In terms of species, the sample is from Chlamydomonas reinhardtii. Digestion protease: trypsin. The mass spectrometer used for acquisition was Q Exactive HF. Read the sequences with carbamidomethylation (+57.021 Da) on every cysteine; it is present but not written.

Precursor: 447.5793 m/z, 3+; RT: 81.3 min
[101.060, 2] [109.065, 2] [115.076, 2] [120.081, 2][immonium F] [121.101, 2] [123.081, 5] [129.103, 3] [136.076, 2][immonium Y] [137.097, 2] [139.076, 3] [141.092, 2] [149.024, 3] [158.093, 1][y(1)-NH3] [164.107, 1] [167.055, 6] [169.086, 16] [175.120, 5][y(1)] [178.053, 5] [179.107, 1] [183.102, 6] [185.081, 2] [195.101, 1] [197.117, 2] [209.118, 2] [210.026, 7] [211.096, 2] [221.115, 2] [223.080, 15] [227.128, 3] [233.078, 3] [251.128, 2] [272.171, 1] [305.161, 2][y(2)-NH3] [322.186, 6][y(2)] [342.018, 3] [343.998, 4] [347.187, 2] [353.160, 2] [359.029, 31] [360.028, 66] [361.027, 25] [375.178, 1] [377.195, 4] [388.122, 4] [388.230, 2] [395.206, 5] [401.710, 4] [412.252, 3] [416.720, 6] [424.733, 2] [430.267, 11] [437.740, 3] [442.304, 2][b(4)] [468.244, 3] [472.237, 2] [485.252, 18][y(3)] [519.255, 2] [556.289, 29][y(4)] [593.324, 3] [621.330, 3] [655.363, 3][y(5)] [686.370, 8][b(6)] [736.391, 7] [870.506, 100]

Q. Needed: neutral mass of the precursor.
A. Computed: 1339.716 Da. Method: (m/z − 1.00728) × 3.

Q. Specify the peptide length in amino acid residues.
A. Length: 11 residues.

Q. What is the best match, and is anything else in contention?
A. TLKVEDVAYFR
Confidence in the match: secure, 99%

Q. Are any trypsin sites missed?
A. No cut occurred after K3, so the count is 1.